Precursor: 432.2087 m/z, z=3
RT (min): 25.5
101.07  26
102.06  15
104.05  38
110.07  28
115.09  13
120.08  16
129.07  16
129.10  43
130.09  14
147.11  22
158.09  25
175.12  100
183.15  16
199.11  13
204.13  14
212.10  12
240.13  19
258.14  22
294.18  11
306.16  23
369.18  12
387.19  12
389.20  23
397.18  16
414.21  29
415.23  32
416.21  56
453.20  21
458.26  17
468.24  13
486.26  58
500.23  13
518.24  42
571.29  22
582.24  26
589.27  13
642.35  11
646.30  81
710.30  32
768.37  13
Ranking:
#1 KEEVVGAEM[Oxidation]MR - 0.90
#2 KEEVVGAEMM[Oxidation]R - 0.10
Modified residues: oxidation on M9
Calculated monoisotopic mass: 1293.6057 Da
Matched intensity: 62%
Bonds covered: 9 of 10
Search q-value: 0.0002
Neutral mass: 1293.604 Da
Residues whose order the peaks leave open: K1-E2
Identified fragments, taking the likeliest candidate:
y1: 175.12
y6-CH4SO: 646.30
b4: 486.26
y4-CH4SO: 518.24
imm(M): 104.05
y6: 710.30
int. GA-CO: 101.07
y4: 582.24
y1-NH3: 158.09
y3-CH4SO: 389.20
y2: 306.16
b2: 258.14
y3: 453.20
b2-H2O: 240.13
a4: 458.26
int. GA: 129.07
imm(E): 102.06
b4-H2O: 468.24
b3: 387.19
b3-H2O: 369.18
b6: 642.35

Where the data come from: The sample was digested using trypsin. Which instrument and fragmentation? Q Exactive HF and HCD.